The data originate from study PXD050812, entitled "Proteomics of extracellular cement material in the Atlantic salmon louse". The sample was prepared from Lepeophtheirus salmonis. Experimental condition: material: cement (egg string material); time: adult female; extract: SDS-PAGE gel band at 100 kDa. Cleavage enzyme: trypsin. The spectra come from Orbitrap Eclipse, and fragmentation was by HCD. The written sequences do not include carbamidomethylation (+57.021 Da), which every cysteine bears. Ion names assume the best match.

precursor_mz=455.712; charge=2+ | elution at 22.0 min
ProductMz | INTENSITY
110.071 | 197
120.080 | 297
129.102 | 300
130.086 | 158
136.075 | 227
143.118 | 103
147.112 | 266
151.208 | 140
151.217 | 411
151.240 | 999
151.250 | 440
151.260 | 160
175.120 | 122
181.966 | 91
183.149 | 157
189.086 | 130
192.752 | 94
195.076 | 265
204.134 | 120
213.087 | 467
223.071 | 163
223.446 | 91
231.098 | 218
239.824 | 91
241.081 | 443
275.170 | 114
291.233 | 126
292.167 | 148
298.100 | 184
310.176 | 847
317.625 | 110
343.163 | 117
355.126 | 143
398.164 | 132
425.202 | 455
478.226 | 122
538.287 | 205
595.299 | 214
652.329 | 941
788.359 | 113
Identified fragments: y1 +K at 147.112 | y2 +Y at 310.176 | y3 +D at 425.202 | y4 +L at 538.287 | y5 +G at 595.299 | y6 +G at 652.329 | y1-H2O at 129.102 | y1-NH3 at 130.086 | y2-H2O at 292.167 | b2-H2O at 241.081 | b3-H2O at 298.100 | b4-H2O at 355.126 | a2 at 231.098 | GGLD internal at 343.163 | immonium Y at 136.075
Proposed peptide: EEGGLDYK
How sure: 0.99
Other candidates: none
Formula: C39H59N9O16
Intensity explained: 48%
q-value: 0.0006